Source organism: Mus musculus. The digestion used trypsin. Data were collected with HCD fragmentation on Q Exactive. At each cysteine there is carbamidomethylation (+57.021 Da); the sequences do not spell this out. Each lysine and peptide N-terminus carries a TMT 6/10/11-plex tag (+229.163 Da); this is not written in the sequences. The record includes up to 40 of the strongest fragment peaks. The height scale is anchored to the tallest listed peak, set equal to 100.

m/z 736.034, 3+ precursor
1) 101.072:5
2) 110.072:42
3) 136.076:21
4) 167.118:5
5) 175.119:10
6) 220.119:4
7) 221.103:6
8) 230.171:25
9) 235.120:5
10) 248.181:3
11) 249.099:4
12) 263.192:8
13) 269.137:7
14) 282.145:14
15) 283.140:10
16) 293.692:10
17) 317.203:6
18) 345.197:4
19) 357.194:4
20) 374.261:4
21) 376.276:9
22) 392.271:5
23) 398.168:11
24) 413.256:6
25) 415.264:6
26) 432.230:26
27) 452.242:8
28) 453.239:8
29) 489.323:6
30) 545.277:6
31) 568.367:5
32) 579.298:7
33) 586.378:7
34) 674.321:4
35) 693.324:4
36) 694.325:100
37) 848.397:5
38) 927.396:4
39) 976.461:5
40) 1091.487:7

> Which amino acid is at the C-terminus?
The residue is lysine (K).

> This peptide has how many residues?
Its length is 15 residues.

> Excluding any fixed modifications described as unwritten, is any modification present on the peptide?
Yes. On the peptide: oxidation on P14.

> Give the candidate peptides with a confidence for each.
1. SDFDPGQDTYQHPP(ox)K, 85%

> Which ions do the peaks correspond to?
immonium Q 101.072, immonium H 110.072, immonium Y 136.076, cleaved tag 230.171, internal HP 235.120, internal PGQ 283.140, y3++ 293.692, b1 317.203, y1 376.276, internal DPGQ 398.168, b2 432.230, y2 489.323, y3-H2O 568.367, b3 579.298, y3 586.378, b4 694.325, b6 848.397, b7 976.461, b8 1091.487

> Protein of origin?
Aconitate hydratase, mitochondrial (Aco2, Q99KI0), residues 535 to 549.

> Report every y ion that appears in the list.
y1, y2 and y3.

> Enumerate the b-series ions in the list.
b1, b2, b3, b4, b6, b7 and b8.